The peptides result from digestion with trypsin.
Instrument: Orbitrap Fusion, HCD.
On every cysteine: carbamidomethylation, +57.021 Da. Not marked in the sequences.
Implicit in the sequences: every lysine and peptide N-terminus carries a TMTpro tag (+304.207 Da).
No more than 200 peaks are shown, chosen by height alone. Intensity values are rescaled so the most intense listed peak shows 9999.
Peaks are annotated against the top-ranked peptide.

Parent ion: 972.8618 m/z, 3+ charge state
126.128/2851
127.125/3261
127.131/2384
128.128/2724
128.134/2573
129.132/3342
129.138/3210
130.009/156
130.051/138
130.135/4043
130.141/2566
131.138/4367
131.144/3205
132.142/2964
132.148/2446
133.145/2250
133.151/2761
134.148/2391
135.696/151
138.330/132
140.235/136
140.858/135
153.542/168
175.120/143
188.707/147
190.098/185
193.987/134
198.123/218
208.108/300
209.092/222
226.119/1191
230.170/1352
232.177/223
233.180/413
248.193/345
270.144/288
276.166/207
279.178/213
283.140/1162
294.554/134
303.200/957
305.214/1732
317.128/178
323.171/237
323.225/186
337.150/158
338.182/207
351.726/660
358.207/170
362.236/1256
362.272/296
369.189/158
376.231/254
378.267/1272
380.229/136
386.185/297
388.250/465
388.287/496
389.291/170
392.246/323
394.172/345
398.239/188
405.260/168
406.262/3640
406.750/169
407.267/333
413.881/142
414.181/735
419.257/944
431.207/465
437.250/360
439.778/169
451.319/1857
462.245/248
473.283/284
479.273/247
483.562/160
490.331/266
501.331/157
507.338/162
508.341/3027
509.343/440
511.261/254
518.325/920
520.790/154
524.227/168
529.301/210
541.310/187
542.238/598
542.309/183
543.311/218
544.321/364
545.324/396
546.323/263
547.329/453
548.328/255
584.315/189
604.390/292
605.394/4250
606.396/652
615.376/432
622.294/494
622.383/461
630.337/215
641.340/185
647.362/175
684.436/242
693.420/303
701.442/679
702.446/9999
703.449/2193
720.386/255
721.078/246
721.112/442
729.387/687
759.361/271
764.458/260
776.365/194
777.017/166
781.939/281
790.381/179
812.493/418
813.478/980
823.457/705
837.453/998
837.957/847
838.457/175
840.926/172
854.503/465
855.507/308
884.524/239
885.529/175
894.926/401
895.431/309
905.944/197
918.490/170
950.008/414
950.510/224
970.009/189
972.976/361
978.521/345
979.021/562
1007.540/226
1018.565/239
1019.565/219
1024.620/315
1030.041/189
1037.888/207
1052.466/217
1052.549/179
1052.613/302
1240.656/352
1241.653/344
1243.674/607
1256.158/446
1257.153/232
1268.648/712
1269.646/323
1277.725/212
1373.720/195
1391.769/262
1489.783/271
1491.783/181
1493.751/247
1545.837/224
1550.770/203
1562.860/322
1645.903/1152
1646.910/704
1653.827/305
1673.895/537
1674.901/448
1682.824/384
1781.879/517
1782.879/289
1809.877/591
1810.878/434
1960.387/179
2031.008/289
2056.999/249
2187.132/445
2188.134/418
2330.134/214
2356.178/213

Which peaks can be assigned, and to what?
451.319 is y1 | 508.341 is y2 | 605.394 is y3 | 303.200 is y3++ | 702.446 is y4 | 351.726 is y4++ | 1018.565 is y7 | 1243.674 is y9 | 1256.158 is y22++ | 406.262 is b1 | 884.524 is b5 | 1052.613 is b7 | 1277.725 is b9 | 1391.769 is b11 | 1545.837 is b13 | 1673.895 is b14 | 837.453 is b14++ | 950.008 is b16++ | 978.521 is b17++ | 490.331 is y2-H2O | 684.436 is y4-H2O | 813.478 is y5-NH3 | 970.009 is b17-NH3++ | 378.267 is a1 | 1024.620 is a7 | 1645.903 is a14 | 198.123 is int PQ-CO | 226.119 is int PQ | 283.140 is int PQG | 317.128 is int QGM | 323.171 is int PPQ | 414.181 is int PQGM | 479.273 is int PPQR | 542.238 is int PQGMQ | 647.362 is int PPQRPA | 305.214 is intact tag | 126.128 is reporter | 127.125 is reporter | 127.131 is reporter | 128.128 is reporter | 128.134 is reporter | 129.132 is reporter | 129.138 is reporter | 130.135 is reporter | 130.141 is reporter | 131.138 is reporter | 131.144 is reporter | 132.142 is reporter | 132.148 is reporter | 133.145 is reporter | 133.151 is reporter | 134.148 is reporter | 407.267 is b1 M+1 | 509.343 is y2 M+1 | 606.396 is y3 M+1 | 703.449 is y4 M+1 | 837.957 is b14++ M+1 | 838.457 is b14++ M+2 | 885.529 is b5 M+1 | 950.510 is b16++ M+1 | 979.021 is b17++ M+1 | 1019.565 is y7 M+1 | 1646.910 is a14 M+1 | 1674.901 is b14 M+1

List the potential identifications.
{"TPPQRPAPQGGPGQPQGMQPPGK": 0.99}

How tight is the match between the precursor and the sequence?
That is an error of -1.7 ppm, since the calculated m/z is 972.8635.

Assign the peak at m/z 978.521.
The signal at m/z 978.521 is annotated b17++: the first 17 residues (TPPQRPAPQGGPGQPQG), charge 2+.